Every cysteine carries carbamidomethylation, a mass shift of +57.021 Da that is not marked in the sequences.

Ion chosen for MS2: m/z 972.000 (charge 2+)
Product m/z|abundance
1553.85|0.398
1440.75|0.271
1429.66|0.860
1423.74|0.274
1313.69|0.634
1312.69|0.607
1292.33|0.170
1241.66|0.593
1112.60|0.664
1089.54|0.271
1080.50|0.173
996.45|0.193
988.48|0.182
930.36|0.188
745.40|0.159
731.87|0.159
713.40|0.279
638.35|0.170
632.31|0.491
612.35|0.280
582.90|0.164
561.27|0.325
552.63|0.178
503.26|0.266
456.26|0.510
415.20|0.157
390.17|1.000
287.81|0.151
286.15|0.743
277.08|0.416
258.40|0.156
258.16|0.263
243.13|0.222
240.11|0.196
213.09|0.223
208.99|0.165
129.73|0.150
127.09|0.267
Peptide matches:
- M(ox)ELLQAEGATAVTGVPSPR (0.99)
PTMs: oxidation on M1
Calculated mass: 1941.9830 Da
Cleavages seen: 9 of 18
Protein match: Myotonin-protein kinase (DMPK, Q09013)
Protein positions: 524-542
Order not shown by the fragments: M1-E2, G8-V12, G14-V15, P16-R19
Marked peaks: 213.09 b2-64 | 243.13 int EL | 277.08 b2 | 390.17 b3 | 456.26 y4 | 503.26 b4 | 612.35 y6 | 638.35 b6-64 | 713.40 y7 | 1112.60 y12 | 1241.66 y13 | 1312.69 y14 | 1313.69 y14 iso1 | 1423.74 y15-17 | 1440.75 y15 | 1553.85 y16
Likely interfering peptide: VWLDPNETNEIANANSR, 2+, precursor 971.97. Ions: 286.15 b2 | 561.27 y5 | 632.31 y6 | 745.40 y7 | 1089.54 y10

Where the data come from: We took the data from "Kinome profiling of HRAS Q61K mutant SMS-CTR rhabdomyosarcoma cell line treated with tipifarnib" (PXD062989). Taxonomy: Homo sapiens. The digest was prepared with trypsin. The instrument was Q Exactive HF, and the fragmentation method was HCD.